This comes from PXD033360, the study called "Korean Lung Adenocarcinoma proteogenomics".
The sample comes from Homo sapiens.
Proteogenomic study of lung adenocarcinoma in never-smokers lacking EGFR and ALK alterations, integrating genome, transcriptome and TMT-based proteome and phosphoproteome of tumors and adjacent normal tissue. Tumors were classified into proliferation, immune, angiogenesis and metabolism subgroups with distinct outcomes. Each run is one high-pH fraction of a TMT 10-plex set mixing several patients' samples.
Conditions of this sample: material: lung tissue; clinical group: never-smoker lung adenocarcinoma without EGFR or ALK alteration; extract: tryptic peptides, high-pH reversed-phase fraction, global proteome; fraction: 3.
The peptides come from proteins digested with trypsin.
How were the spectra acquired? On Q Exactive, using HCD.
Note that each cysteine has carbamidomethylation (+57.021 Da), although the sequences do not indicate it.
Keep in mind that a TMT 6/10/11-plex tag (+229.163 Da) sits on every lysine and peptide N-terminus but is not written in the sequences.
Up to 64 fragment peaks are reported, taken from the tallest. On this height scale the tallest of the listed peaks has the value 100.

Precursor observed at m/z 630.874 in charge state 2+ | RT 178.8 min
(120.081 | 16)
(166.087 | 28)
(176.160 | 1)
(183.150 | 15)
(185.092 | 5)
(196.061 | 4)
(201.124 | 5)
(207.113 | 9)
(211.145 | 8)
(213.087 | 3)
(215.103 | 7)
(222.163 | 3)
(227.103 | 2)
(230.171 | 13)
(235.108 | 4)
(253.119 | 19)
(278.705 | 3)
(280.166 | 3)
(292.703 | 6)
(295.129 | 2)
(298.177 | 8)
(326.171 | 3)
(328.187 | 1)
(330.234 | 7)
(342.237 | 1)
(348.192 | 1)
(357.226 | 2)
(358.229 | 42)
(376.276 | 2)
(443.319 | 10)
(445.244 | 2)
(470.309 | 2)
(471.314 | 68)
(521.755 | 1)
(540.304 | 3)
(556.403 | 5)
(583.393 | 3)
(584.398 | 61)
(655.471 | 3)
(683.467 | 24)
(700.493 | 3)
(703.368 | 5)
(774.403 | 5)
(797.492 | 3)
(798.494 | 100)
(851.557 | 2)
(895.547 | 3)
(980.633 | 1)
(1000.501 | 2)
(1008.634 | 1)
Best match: QIIVDPLSF
Estimated confidence: 99%
Other contenders: none
PTMs: only the fixed ones
Theoretical neutral mass: 1259.7328 Da
Bond coverage: 8 of 8
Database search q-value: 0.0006
Protein: Catenin alpha-1 (CTNNA1, P35221)
Taxon: Homo sapiens
Precursor neutral mass: 1259.733 Da
Order not fixed by the main ion series: none
Assignments: {"Imm-F": 120.08, "y1": 166.09, "int PL-CO": 183.15, "int DP-CO": 185.09, "int LS": 201.12, "int PL": 211.15, "int DP": 213.09, "int VD": 215.10, "intact tag": 230.17, "y2-H2O": 235.11, "y2": 253.12, "int PLS-H2O": 280.17, "int PLS": 298.18, "int DPL": 326.17, "int IVD": 328.19, "a1": 330.23, "y3-H2O": 348.19, "b1": 358.23, "a2": 443.32, "y4-H2O": 445.24, "b2": 471.31, "a3": 556.40, "b3": 584.40, "a4": 655.47, "b4": 683.47, "b5": 798.49, "b6": 895.55, "a7": 980.63, "b7": 1008.63}